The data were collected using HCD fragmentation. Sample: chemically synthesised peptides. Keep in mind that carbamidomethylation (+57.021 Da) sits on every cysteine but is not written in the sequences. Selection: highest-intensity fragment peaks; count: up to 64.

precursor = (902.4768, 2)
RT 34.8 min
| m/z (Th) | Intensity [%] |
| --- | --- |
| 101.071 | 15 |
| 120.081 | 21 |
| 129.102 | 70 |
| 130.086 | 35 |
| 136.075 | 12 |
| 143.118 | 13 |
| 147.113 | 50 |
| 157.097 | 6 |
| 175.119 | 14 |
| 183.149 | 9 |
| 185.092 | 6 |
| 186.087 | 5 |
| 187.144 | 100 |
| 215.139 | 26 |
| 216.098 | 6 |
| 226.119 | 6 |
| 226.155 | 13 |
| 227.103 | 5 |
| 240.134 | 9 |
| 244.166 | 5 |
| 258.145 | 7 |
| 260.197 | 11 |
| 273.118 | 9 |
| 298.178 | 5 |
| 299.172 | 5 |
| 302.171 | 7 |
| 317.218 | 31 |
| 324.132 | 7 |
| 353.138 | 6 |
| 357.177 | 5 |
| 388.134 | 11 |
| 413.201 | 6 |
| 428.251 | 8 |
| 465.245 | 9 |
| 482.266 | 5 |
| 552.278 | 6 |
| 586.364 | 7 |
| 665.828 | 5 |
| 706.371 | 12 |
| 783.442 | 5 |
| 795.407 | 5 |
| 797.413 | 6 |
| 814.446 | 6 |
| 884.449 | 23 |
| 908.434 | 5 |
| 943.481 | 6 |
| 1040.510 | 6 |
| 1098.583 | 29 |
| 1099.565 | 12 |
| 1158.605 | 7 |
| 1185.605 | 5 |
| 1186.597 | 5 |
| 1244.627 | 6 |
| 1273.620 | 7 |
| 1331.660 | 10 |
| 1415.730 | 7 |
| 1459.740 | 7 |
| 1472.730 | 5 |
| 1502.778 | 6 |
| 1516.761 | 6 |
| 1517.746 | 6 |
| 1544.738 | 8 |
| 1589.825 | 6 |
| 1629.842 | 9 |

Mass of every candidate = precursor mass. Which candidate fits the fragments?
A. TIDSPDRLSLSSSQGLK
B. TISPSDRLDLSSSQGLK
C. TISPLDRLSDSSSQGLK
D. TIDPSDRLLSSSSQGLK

Best fit: C

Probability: 0.99
Annotated peaks:
187.14 → a2
129.10 → y1-H2O
147.11 → y1
130.09 → y1-NH3
317.22 → y3
1098.58 → b10
215.14 → b2
101.07 → imm Q
706.37 → y7
260.20 → y2
273.12 → int SQG
1544.74 → b15
428.25 → y4-NH3
302.17 → b3
216.10 → int SQ
1589.83 → y15
185.09 → int SP
1502.78 → y14
1516.76 → a15
413.20 → int SPLD
157.10 → int SP-CO
795.41 → y15^2+
186.09 → int QG
908.43 → y9
1185.61 → b11
298.18 → int ISP
299.17 → int QGL
783.44 → b7